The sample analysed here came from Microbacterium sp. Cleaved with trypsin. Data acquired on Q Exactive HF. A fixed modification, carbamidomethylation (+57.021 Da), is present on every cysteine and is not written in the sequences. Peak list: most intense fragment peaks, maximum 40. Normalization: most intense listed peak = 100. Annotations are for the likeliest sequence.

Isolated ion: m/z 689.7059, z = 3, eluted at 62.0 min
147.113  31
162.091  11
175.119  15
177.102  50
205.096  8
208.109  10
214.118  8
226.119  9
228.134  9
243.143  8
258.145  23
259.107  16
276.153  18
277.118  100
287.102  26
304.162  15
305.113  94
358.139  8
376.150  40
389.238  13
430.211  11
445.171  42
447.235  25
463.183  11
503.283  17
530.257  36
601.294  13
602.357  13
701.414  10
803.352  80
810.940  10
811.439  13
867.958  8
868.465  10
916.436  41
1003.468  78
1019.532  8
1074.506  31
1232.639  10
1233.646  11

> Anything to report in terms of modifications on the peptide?
The answer is no.

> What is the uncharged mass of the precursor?
With 1.00728 as the proton mass, (m/z − 1.00728) × 3 = 2066.096 Da.

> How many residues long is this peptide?
Peptide length = 17 residues.

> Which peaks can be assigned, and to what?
{"y1": 147.113, "a2": 177.102, "b2": 205.096, "y4-H2O^2+": 243.143, "y2-H2O": 258.145, "y2": 276.153, "y3": 389.238, "b4-NH3": 430.211, "b4": 447.235, "y4": 503.283, "y5": 602.357, "y6": 701.414, "y13^2+": 810.940, "y13^2+ isotope": 811.439, "y14^2+": 867.958, "y14^2+ isotope": 868.465}

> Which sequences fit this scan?
GFKNPFRVEYQVVNLEK (99%)